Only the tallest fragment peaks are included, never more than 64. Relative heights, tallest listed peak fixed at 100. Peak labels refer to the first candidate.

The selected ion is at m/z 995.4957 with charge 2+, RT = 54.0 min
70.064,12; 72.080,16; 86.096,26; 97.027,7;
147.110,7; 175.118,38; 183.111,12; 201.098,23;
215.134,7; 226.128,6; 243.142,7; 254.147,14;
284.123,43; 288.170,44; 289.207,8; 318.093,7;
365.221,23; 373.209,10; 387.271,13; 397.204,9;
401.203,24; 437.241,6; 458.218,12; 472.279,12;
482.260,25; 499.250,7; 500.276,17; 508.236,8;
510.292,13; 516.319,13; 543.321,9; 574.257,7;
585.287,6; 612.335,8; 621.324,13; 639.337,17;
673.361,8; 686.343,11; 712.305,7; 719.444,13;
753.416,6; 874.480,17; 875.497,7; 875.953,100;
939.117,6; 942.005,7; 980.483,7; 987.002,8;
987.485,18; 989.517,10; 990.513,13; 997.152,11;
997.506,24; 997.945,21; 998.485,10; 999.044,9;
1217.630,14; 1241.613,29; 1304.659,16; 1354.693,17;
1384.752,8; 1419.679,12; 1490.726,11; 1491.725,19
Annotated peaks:
175.118: y1 +R
387.271: y3 +VL
516.319: y4 +E
874.480: y7 +NML
989.517: y8 +D
1217.630: y10 +DL
1304.659: y11 +S
1419.679: y12 +D
1490.726: y13 +A
401.203: b4
500.276: b5 +V
686.343: b7 +AD
183.111: b2-18
254.147: b3-18
482.260: b5-18
373.209: a4
472.279: a5
987.002: parent-17^2
318.093: int(DSD)
72.080: V immonium
86.096: L/I immonium
1491.725: y13 M+1
Top candidate: LSAEVADSDLDNMLEVLR (prob. 0.90)
Bond coverage: 10 of 17
Protein's organism: Pseudomonas putida
Residues the ladder does not order: L1-E4, D9-L10, N12-L14, V16-L17

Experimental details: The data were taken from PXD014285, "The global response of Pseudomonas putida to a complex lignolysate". The analysed material came from Pseudomonas putida KT2440. Pseudomonas putida KT2440 was grown on a lignin-derived liquor from sorghum biomass (BCD liquor) and on a model aromatic compound to compare global protein responses. Proteomics of cell pellets was compared across culture conditions and growth times. Sample conditions: strain: KT2440; material: cell pellet; time: 10 hours. Proteins were digested with trypsin. The instrument used was 6550 iFunnel Q-TOF LC/MS.